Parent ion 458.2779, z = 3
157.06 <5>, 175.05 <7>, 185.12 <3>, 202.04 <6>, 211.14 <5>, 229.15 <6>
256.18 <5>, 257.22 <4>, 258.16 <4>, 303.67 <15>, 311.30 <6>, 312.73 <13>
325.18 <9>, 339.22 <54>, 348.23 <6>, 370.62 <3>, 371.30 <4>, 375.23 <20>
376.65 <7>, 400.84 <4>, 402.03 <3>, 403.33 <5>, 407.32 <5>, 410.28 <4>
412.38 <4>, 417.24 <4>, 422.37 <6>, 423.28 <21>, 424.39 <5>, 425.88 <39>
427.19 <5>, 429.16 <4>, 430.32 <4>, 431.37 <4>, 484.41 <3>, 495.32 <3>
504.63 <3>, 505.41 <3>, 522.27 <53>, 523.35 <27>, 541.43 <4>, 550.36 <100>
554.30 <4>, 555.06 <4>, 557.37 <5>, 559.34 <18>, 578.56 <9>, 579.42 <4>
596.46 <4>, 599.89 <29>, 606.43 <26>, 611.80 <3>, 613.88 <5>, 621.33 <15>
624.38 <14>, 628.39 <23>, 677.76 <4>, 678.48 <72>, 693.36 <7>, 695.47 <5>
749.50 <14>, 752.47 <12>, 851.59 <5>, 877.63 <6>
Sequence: VGVPGLTAGVVYLK (confident)
Modifications: none; Theoretical neutral mass: 1371.8126 Da; Matched intensity: 75%
Explained peaks:
157.06	b(2)
256.18	b(3)
303.67	b(7)-H2O(2+)
312.73	b(7)(2+)
325.18	a(4)
339.22	b(8)-H2O(2+)
348.23	b(8)(2+)
375.23	y(7)(2+)
410.28	b(5)
423.28	y(3)
424.39	y(3)+i
425.88	y(8)(2+)
522.27	y(4)
550.36	y(11)-H2O(2+)
557.37	b(12)(2+)
559.34	y(11)(2+)
599.89	y(12)-H2O(2+)
606.43	b(7)-H2O
613.88	b(13)(2+)
621.33	y(5)
624.38	b(7)
628.39	y(13)-H2O(2+)
678.48	y(6)
695.47	b(8)
749.50	y(7)
752.47	b(9)
851.59	b(10)

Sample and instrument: Digestion: trypsin. Fragment m/z values are accurate only to about 0.5.